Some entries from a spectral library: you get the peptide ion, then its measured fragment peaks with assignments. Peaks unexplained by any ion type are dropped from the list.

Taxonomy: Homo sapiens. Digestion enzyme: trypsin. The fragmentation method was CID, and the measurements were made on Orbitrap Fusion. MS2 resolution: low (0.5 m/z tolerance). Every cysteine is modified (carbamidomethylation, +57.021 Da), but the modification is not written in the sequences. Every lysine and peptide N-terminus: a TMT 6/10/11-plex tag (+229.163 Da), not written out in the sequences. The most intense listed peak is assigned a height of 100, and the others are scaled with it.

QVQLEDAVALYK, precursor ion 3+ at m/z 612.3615
376.29   37 y1
377.25   8 y1 M+1
507.77   26 b7^2+
539.38   56 y2
540.43   14 y2 M+1
547.83   3 b8-H2O^2+
557.07   62 b8^2+
592.66   100 b9^2+
648.69   34 b10^2+
652.36   17 y3
653.45   6 y3 M+1
723.44   10 y4
724.40   3 y4 M+1
730.74   54 b11^2+
Confidence: almost certain, 99%